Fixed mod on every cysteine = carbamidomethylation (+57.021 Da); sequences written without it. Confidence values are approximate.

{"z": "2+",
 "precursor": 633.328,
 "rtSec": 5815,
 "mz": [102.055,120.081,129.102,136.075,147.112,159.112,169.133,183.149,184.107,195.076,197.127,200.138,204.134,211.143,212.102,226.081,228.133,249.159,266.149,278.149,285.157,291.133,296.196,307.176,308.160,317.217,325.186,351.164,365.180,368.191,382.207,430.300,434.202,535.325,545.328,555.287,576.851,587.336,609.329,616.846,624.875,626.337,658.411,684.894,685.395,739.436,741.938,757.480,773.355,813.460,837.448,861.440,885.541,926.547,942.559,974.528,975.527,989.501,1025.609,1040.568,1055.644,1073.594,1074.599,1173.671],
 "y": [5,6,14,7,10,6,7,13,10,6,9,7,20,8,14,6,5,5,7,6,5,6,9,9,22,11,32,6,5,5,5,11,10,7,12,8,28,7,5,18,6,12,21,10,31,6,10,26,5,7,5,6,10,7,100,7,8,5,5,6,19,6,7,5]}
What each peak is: -
Peptide matches: unidentified
Observed mass: 1264.641 Da
Several fragments fit a peptide of similar m/z: NPIGQVIDILGK/2 at m/z 633.87, with y1 147.112, y2 204.134, b2 212.102, y3 317.217, b3 325.186, b4 382.207, y4 430.300, y5 545.328, y6 658.411, y7 757.480, b8 837.448, y8 885.541, y9 942.559, y10 1055.644

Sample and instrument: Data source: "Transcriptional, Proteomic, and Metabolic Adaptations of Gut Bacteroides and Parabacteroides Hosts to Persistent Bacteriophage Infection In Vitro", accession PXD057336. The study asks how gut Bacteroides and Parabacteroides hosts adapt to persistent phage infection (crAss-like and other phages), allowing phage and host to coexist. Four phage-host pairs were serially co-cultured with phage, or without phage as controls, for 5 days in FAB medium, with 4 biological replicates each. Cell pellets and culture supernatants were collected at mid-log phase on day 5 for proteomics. Digestion was done with trypsin. The mass spectrometer used was Orbitrap Exploris 480, with HCD as the fragmentation method.